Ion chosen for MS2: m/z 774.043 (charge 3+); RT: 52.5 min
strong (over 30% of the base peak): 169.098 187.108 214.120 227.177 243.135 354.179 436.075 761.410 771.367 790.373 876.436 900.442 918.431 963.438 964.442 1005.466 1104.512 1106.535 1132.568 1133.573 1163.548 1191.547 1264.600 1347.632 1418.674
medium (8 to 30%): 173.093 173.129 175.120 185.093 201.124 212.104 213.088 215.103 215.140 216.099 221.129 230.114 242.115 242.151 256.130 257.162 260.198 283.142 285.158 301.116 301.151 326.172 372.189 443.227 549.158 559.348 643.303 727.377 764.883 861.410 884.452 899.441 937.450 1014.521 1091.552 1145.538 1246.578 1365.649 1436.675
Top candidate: AAAASAAEAGIATTGTEDSDDALLK
Certainty: very strong, 99%
Alternatives: none
Modifications: none | Share of listed intensity explained: 44% | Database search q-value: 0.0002 | Precursor neutral mass: 2319.107 Da | Order not shown by the fragments: A7-E8, A9-G10, S19-D20, D21-L23, L24-K25
Annotated peaks: y2 at 260.20; y5 at 559.35; y7 at 761.41; y8 at 876.44; y9 at 1005.47; y10 at 1106.54; y11 at 1163.55; y12 at 1264.60; y13 at 1365.65; y14 at 1436.68; b3 at 214.12; b4 at 285.16; b5 at 372.19; b6 at 443.23; b8 at 643.30; b10 at 771.37; b11 at 884.45; y11-18 at 1145.54; y12-18 at 1246.58; y13-18 at 1347.63; y14-18 at 1418.67; b5-18 at 354.18; a4 at 257.16; int AAS-18 at 212.10; int AAS at 230.11; int AGI at 242.15; int AAAS at 301.15

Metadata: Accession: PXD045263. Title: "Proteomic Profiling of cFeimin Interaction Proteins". In terms of species, the sample is from Homo sapiens. Sample details: strain: HSkMC; material: skeletal muscle cells; genotype: overexpression of Flag-tagged cFeimin; treatment: adenoviral infection; bait Flag-cFeimin; time: 48 h differentiation; extract: anti-Flag (DYKDDDK) agarose pull-down; fraction: gel region 50-75 kDa. The sample was digested using trypsin. The spectra come from Orbitrap Fusion, and fragmentation was by HCD.